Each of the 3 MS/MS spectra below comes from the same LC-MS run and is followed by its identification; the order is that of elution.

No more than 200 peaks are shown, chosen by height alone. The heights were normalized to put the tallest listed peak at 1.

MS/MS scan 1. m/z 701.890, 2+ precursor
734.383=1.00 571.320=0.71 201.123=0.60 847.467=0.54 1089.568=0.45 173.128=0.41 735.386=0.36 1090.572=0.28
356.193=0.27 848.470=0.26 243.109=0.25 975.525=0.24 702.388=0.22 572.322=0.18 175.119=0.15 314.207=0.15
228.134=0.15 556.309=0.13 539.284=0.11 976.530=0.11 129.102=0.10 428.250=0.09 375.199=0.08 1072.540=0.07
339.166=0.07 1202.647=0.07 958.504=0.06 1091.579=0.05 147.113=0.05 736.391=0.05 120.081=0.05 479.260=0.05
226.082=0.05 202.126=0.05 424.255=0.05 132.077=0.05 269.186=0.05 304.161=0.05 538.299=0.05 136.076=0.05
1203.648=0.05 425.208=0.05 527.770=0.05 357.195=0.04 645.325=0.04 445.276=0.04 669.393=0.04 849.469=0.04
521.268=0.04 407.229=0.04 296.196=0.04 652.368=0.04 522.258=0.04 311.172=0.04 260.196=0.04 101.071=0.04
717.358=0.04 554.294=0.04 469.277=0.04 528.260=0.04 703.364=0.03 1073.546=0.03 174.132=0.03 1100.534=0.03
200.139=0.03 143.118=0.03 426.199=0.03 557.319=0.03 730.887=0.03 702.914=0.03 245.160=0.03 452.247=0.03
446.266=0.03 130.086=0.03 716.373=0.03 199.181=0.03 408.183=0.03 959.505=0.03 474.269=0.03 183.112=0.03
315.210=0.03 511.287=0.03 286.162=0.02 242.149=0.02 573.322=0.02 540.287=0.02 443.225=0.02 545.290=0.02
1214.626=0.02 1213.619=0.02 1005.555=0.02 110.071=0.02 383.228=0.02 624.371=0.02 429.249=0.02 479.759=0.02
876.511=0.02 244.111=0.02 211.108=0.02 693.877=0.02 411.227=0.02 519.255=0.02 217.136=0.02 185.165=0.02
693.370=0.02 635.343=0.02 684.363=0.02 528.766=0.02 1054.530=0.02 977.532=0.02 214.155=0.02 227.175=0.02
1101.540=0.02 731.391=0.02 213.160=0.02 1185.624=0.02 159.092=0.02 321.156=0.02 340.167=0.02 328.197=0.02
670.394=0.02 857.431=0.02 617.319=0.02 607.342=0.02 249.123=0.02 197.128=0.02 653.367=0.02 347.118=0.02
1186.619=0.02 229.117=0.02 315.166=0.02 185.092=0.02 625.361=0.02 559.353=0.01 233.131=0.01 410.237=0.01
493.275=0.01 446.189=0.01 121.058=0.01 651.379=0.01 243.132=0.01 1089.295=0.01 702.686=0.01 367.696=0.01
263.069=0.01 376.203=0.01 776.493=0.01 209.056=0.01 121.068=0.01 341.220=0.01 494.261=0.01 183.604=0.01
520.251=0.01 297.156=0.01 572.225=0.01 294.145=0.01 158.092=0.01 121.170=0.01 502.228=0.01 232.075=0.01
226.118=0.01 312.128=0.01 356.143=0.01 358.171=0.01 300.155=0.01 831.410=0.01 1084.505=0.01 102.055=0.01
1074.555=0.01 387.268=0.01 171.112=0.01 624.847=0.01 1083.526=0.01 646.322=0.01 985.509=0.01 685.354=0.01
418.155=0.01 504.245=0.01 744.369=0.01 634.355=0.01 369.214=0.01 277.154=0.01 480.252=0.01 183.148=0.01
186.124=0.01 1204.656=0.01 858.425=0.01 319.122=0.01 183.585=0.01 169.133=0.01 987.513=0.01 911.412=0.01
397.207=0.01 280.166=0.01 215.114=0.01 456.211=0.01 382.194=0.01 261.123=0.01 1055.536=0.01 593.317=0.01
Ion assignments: 175.119 = y1 +R, 304.161 = y2 +E, 375.199 = y3 +A, 474.269 = y4 +V, 571.320 = y5 +P, 734.383 = y6 +Y, 367.696 = y6 2+, 847.467 = y7 +I, 975.525 = y8 +Q, 1089.568 = y9 +N, 545.290 = y9 2+, 1202.647 = y10 +I, 201.123 = b2 +SL, 314.207 = b3 +I, 428.250 = b4 +N, 556.309 = b5 +Q, 669.393 = b6 +I, 158.092 = y1-NH3, 358.171 = y3-NH3, 554.294 = y5-NH3, 716.373 = y6-H2O, 717.358 = y6-NH3, 958.504 = y8-NH3, 479.260 = y8-H2O 2+, 1072.540 = y9-NH3, 1185.624 = y10-NH3, 593.317 = y10-NH3 2+, 183.112 = b2-H2O, 296.196 = b3-H2O, 410.237 = b4-H2O, 411.227 = b4-NH3, 538.299 = b5-H2O, 539.284 = b5-NH3, 651.379 = b6-H2O, 652.368 = b6-NH3, 173.128 = a2, 693.370 = precursor-NH3 2+, 143.118 = int(VA-CO), 169.133 = int(PV-CO), 171.112 = int(VA), 197.128 = int(PV), 199.181 = int(LI-CO), 200.139 = int(IN-CO), 214.155 = int(QI-CO), 215.114 = int(NQ-CO), 227.175 = int(LI), 228.134 = int(IN), 242.149 = int(QI), 243.109 = int(NQ), 261.123 = int(YP), 277.154 = int(IY), 300.155 = int(VAE), 341.220 = int(LIN), 356.193 = int(INQ), 397.207 = int(PVAE), 469.277 = int(LINQ), 519.255 = int(NQIY), 101.071 = immonium Q, 102.055 = immonium E, 136.076 = immonium Y, 174.132 = a2 M+1, 202.126 = b2 M+1, 244.111 = int(NQ) M+1, 315.210 = b3 M+1, 357.195 = int(INQ) M+1, 376.203 = y3 M+1, 429.249 = b4 M+1, 479.759 = y8-H2O 2+ M+1, 540.287 = b5-NH3 M+1, 572.322 = y5 M+1, 573.322 = y5 M+2, 653.367 = b6-NH3 M+1, 670.394 = b6 M+1, 693.877 = precursor-NH3 2+ M+1, 735.386 = y6 M+1, 736.391 = y6 M+2, 848.470 = y7 M+1, 849.469 = y7 M+2, 959.505 = y8-NH3 M+1, 976.530 = y8 M+1, 977.532 = y8 M+2, 1073.546 = y9-NH3 M+1, 1074.555 = y9-NH3 M+2, 1090.572 = y9 M+1, 1091.579 = y9 M+2, 1186.619 = y10-NH3 M+1, 1203.648 = y10 M+1, 1204.656 = y10 M+2
Peptide candidates:
  SLINQIYPVAER: 99%
Mods: none
Intensity explained: 77%
Bond coverage: 10 of 11
Order not fixed by the main ion series: S1-L2

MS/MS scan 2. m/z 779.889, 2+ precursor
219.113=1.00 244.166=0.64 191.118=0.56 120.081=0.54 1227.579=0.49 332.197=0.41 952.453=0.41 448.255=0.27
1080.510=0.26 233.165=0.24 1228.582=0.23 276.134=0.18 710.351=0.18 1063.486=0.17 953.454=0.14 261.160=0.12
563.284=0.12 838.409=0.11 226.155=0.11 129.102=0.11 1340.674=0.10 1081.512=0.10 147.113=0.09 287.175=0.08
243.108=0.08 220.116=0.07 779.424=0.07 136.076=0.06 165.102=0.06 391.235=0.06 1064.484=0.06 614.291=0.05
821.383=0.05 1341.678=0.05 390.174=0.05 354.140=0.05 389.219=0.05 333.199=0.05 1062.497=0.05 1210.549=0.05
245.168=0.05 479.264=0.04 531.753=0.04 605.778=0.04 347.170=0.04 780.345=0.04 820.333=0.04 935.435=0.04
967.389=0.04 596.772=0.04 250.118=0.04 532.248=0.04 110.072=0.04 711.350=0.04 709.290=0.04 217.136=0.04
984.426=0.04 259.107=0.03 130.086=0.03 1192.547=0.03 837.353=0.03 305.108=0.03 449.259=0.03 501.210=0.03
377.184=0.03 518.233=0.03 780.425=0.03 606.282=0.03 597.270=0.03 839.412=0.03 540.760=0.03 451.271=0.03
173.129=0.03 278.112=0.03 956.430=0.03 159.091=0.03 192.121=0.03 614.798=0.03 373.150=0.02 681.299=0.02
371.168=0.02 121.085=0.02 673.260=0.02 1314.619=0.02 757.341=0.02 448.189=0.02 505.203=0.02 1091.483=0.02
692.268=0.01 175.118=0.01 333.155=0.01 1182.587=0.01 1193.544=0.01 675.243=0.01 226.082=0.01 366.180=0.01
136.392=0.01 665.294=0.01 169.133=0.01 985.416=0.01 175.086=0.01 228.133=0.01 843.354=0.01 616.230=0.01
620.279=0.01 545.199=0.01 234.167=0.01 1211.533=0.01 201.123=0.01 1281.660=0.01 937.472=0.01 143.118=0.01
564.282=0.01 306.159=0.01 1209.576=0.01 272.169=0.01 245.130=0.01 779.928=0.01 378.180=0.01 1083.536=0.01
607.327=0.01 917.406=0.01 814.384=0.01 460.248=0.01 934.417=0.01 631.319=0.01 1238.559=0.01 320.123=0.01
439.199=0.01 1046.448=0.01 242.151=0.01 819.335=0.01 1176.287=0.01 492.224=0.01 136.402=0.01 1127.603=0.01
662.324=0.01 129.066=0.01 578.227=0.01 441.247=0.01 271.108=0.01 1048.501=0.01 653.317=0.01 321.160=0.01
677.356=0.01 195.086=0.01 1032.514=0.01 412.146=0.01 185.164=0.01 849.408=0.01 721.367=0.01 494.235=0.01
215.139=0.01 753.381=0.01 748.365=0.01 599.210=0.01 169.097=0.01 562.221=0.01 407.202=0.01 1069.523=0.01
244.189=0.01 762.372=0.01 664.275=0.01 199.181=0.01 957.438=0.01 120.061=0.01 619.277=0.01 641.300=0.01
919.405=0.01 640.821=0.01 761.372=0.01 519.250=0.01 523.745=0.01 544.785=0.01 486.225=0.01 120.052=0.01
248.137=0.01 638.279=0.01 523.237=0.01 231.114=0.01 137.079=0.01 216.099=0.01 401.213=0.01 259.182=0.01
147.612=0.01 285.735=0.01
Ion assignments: 147.113 = y1 +K, 244.166 = y2 +P, 391.235 = y3 +F, 448.255 = y4 +G, 563.284 = y5 +D, 710.351 = y6 +F, 838.409 = y7 +Q, 952.453 = y8 +N, 1080.510 = y9 +Q, 540.760 = y9 2+, 1227.579 = y10 +F, 614.291 = y10 2+, 1340.674 = y11 +I, 219.113 = b2 +AF, 332.197 = b3 +I, 479.264 = b4 +F, 607.327 = b5 +Q, 721.367 = b6 +N, 129.102 = y1-H2O, 130.086 = y1-NH3, 226.155 = y2-H2O, 347.170 = y6-NH3 2+, 821.383 = y7-NH3, 935.435 = y8-NH3, 1062.497 = y9-H2O, 1063.486 = y9-NH3, 531.753 = y9-H2O 2+, 1209.576 = y10-H2O, 1210.549 = y10-NH3, 605.778 = y10-NH3 2+, 662.324 = y11-NH3 2+, 191.118 = a2, 451.271 = a4, 233.165 = int(FI-CO), 243.108 = int(QN), 245.130 = int(FP), 248.137 = int(FQ-CO), 261.160 = int(FI), 276.134 = int(FQ), 320.123 = int(FDG), 371.168 = int(QNQ), 389.219 = int(IFQ), 390.174 = int(FQN), 505.203 = int(NQFD), 518.233 = int(FQNQ), 120.081 = immonium F, 121.085 = immonium F M+1, 192.121 = a2 M+1, 220.116 = b2 M+1, 234.167 = int(FI-CO) M+1, 245.168 = y2 M+1, 333.199 = b3 M+1, 449.259 = y4 M+1, 564.282 = y5 M+1, 606.282 = y10-NH3 2+ M+1, 614.798 = y10 2+ M+1, 711.350 = y6 M+1, 839.412 = y7 M+1, 953.454 = y8 M+1, 1064.484 = y9-NH3 M+1, 1081.512 = y9 M+1, 1228.582 = y10 M+1, 1341.678 = y11 M+1
Peptide candidates:
  AFIFQNQFDGFPK: 99%
Mods: none
Intensity explained: 79%
Bond coverage: 11 of 12
Order not fixed by the main ion series: A1-F2

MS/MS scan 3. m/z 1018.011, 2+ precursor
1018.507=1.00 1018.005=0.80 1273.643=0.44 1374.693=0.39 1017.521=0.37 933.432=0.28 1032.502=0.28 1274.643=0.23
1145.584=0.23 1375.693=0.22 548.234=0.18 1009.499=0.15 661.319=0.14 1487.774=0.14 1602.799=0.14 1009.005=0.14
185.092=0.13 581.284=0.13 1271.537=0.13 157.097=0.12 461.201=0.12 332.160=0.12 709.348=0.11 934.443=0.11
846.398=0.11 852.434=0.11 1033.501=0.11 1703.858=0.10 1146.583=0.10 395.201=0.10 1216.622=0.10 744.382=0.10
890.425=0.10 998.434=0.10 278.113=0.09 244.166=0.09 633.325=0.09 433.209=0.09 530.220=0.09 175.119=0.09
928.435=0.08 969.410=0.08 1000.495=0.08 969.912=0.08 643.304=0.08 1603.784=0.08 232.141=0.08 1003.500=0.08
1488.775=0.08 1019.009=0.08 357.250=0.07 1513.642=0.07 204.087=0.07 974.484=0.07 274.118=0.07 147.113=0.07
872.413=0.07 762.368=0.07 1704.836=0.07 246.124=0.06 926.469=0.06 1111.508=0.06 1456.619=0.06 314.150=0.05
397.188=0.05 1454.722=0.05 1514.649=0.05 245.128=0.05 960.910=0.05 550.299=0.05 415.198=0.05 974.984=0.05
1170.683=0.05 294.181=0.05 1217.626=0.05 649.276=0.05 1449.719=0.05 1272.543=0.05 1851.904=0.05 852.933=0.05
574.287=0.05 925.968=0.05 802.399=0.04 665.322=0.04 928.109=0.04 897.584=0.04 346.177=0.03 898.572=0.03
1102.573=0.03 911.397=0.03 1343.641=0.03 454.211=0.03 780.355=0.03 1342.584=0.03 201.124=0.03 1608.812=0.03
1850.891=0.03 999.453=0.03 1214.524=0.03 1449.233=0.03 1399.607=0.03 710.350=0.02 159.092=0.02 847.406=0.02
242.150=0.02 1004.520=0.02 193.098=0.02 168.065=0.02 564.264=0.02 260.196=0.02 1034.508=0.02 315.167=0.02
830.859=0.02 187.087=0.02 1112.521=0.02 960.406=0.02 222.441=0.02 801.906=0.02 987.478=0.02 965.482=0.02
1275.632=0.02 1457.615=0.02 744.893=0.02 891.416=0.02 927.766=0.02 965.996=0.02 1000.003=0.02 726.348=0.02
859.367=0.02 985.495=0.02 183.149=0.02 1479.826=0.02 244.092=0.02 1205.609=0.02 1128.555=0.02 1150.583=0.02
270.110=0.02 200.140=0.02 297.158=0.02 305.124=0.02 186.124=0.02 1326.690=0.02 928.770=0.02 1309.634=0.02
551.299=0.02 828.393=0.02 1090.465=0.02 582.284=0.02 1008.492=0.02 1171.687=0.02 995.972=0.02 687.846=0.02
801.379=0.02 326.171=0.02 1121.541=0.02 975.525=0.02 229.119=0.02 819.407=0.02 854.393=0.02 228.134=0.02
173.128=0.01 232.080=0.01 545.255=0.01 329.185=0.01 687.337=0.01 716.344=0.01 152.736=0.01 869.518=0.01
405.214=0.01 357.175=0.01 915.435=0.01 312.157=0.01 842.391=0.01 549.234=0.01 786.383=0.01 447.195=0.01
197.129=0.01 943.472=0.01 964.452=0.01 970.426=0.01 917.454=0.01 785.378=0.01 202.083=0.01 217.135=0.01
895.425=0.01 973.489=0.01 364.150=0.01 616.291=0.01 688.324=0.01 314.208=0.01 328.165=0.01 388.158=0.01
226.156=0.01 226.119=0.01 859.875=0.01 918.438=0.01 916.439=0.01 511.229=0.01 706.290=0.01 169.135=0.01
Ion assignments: 175.119 = y1 +R, 232.141 = y2 +G, 395.201 = y3 +Y, 581.284 = y4 +W, 709.348 = y5 +Q, 846.398 = y6 +H, 933.432 = y7 +S, 1032.502 = y8 +V, 1145.584 = y9 +I, 1216.622 = y10 +A, 1273.643 = y11 +G, 1374.693 = y12 +T, 687.846 = y12 2+, 1487.774 = y13 +L, 744.382 = y13 2+, 1602.799 = y14 +D, 801.906 = y14 2+, 1703.858 = y15 +T, 852.434 = y15 2+, 925.968 = y16 2+ +F, 974.484 = y17 2+ +P, 185.092 = b2 +SP, 332.160 = b3 +F, 433.209 = b4 +T, 548.234 = b5 +D, 661.319 = b6 +L, 762.368 = b7 +T, 890.425 = b9 +GA, 1003.500 = b10 +I, 1102.573 = b11 +V, 1454.722 = b14 +SHQ, 564.264 = y4-NH3, 1128.555 = y9-NH3, 917.454 = y16-NH3 2+, 965.482 = y17-H2O 2+, 314.150 = b3-H2O, 415.198 = b4-H2O, 530.220 = b5-H2O, 643.304 = b6-H2O, 801.379 = b8-H2O, 872.413 = b9-H2O, 985.495 = b10-H2O, 157.097 = a2, 405.214 = a4, 633.325 = a6, 1009.005 = precursor-H2O 2+, 1018.005 = precursor 2+, 201.124 = int(DL-CO), 217.135 = int(PF-CO), 229.119 = int(DL), 242.150 = int(GAI), 245.128 = int(PF), 328.165 = int(PFT-H2O), 346.177 = int(PFT), 364.150 = int(FTD), 461.201 = int(PFTD), 574.287 = int(PFTDL), 159.092 = immonium W, 549.234 = b5 M+1, 582.284 = y4 M+1, 710.350 = y5 M+1, 847.406 = y6 M+1, 852.933 = y15 2+ M+1, 926.469 = y16 2+ M+1, 934.443 = y7 M+1, 974.984 = y17 2+ M+1, 1009.499 = precursor-H2O 2+ M+1, 1018.507 = precursor 2+ M+1, 1019.009 = precursor 2+ M+2, 1033.501 = y8 M+1, 1034.508 = y8 M+2, 1146.583 = y9 M+1, 1217.626 = y10 M+1, 1274.643 = y11 M+1, 1375.693 = y12 M+1, 1488.775 = y13 M+1
Peptide candidates:
  SPFTDLTGAIVSHQWYGR: 99%
Mods: none
Intensity explained: 67%
Bond coverage: 17 of 17
Order not fixed by the main ion series: none

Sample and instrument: Organism(s): Psylliodes chrysocephalus. Sample details: material: whole body, adult females (pool of 4). Proteolytic enzyme: trypsin. Instrument used: Q Exactive. Fragmentation used: HCD.